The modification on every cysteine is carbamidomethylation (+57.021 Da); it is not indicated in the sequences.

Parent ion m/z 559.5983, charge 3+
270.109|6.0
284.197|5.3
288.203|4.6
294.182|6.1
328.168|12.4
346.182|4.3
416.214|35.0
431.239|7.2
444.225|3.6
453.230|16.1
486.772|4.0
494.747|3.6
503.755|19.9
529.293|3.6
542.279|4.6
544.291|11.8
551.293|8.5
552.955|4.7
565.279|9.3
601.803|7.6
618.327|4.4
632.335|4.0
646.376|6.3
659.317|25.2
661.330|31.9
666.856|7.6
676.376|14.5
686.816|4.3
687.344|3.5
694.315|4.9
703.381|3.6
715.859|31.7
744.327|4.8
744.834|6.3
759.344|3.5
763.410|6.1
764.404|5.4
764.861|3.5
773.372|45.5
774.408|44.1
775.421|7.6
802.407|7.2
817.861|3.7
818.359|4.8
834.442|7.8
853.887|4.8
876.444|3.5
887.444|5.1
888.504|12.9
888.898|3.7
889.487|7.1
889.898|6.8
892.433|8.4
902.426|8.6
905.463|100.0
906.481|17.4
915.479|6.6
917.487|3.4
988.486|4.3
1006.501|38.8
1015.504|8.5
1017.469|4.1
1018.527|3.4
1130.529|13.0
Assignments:
| m/z | ion |
|---|---|
| 416.214 | y4 |
| 529.293 | y5 |
| 486.772 | y9²⁺ |
| 544.291 | y10²⁺ |
| 601.803 | y11²⁺ |
| 659.317 | y12²⁺ |
| 715.859 | y13²⁺ |
| 773.372 | y14²⁺ |
| 764.861 | y14-NH3²⁺ |
| 270.109 | int PGD |
Proposed sequence: MDIDDDRSSILPGDK
Confidence: firm, 99%
Formula: C68H113N19O28S | Calculated mass: 1675.7723 Da | Intensity explained: 24% | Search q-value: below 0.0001 | Organism: Myxococcus xanthus | Neutral mass: 1675.773 Da | Order not fixed by the main ion series: R7-I10, P12-K15
Likely co-fragmented peptide: ITMLTEHFK (2+, m/z 560.30): y2 294.182, b3 346.182, y3 431.239, y5 661.330, y8 1006.501

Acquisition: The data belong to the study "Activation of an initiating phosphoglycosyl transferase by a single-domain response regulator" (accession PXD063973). Origin (species): Myxococcus xanthus DK 1622. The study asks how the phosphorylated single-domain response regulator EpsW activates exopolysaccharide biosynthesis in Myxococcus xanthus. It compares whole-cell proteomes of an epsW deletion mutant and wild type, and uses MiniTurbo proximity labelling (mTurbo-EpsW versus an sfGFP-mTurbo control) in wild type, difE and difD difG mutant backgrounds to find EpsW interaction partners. Sample details: strain: DK1622 background; material: cells. Cleavage enzyme: trypsin. Acquisition details: instrument Orbitrap Exploris 480, fragmentation HCD.